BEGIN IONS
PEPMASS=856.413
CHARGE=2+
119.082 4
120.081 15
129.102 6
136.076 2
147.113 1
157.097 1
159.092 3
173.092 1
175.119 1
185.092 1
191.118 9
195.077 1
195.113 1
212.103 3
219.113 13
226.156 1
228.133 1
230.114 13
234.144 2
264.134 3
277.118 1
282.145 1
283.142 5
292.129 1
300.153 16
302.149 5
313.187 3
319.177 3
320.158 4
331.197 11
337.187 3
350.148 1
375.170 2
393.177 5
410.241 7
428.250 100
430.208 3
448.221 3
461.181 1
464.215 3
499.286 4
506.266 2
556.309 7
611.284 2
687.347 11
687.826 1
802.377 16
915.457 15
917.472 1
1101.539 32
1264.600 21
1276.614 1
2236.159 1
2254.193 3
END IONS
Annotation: 147.11 y1, 234.14 y2, 331.20 y3, 428.25 y4, 499.29 y5, 556.31 y6, 687.35 y7, 802.38 y8, 915.46 y9, 1101.54 y10, 1264.60 y11, 219.11 b2, 320.16 b3, 448.22 b4, 611.28 b5, 129.10 y1-H2O, 313.19 y3-H2O, 410.24 y4-H2O, 393.18 y8-NH3++, 687.83 y12-H2O++, 302.15 b3-H2O, 430.21 b4-H2O, 191.12 a2, 157.10 int PS-CO, 173.09 int AT, 185.09 int PS, 195.11 int PP, 212.10 int TQ-H2O, 230.11 int TQ, 264.13 int QY-CO, 282.15 int PPS, 292.13 int QY, 350.15 int YW, 464.22 int ATQY, 120.08 imm F, 136.08 imm Y, 159.09 imm W
Best match: FATQYWIDMGAPPSK 0.99
Modified residues: none | Chemical formula: C80H114N18O22S | Theoretical neutral mass: 1710.8076 Da | Intensity explained: 88% | Bond coverage: 13 of 14 | Precursor neutral mass: 1710.811 Da

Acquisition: Source organism: Nematostella vectensis. Enzyme used for proteolysis: trypsin. The instrument in this experiment was Q Exactive. The software merged each recognised isotope cluster into one peak at charge 1.